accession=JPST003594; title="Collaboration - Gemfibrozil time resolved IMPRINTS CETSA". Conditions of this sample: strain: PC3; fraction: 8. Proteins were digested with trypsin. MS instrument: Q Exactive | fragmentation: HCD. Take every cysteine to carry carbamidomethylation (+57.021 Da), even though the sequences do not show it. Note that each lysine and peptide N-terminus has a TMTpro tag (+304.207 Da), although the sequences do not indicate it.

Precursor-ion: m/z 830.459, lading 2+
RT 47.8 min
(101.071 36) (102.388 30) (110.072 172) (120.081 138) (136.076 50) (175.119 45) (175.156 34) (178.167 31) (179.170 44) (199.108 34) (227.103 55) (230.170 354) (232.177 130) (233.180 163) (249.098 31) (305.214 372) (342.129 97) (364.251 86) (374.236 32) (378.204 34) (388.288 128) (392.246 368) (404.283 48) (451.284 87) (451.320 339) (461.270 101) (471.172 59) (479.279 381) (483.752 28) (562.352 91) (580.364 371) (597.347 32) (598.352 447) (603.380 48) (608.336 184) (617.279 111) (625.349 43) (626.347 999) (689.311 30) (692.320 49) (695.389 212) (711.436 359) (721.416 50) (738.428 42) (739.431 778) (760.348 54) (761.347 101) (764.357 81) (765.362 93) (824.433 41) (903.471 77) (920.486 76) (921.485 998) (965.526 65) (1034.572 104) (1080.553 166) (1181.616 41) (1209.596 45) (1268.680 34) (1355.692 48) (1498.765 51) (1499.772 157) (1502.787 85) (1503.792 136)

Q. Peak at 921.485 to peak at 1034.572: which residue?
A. A difference of 113.087 is observed; it matches leucine or isoleucine (L/I), residue mass 113.084.

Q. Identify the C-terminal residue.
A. Residue: lysine (K).

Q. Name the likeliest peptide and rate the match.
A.
1. SSFLPEDEK [firm, 99%]

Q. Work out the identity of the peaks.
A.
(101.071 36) [?] (102.388 30) [?] (110.072 172) [?] (120.081 138) [Imm-F] (136.076 50) [?] (175.119 45) [?] (175.156 34) [?] (178.167 31) [?] (179.170 44) [?] (199.108 34) [internal PE-CO] (227.103 55) [internal PE] (230.170 354) [?] (232.177 130) [?] (233.180 163) [?] (249.098 31) [?] (305.214 372) [tag ion] (342.129 97) [internal PED] (364.251 86) [a1] (374.236 32) [?] (378.204 34) [?] (388.288 128) [?] (392.246 368) [b1] (404.283 48) [?] (451.284 87) [a2] (451.320 339) [y1] (461.270 101) [b2-H2O] (471.172 59) [internal PEDE] (479.279 381) [b2] (483.752 28) [?] (562.352 91) [y2-H2O] (580.364 371) [y2] (597.347 32) [?] (598.352 447) [a3] (603.380 48) [?] (608.336 184) [b3-H2O] (617.279 111) [?] (625.349 43) [?] (626.347 999) [b3] (689.311 30) [?] (692.320 49) [?] (695.389 212) [y3] (711.436 359) [a4] (721.416 50) [b4-H2O] (738.428 42) [?] (739.431 778) [b4] (760.348 54) [?] (761.347 101) [?] (764.357 81) [?] (765.362 93) [?] (824.433 41) [y4] (903.471 77) [y5-H2O] (920.486 76) [?] (921.485 998) [y5] (965.526 65) [b6] (1034.572 104) [y6] (1080.553 166) [b7] (1181.616 41) [?] (1209.596 45) [b8] (1268.680 34) [y8] (1355.692 48) [?] (1498.765 51) [?] (1499.772 157) [?] (1502.787 85) [?] (1503.792 136) [?]

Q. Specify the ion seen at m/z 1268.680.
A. The signal at m/z 1268.680 is annotated y8: the last 8 residues (SFLPEDEK), charge 1+.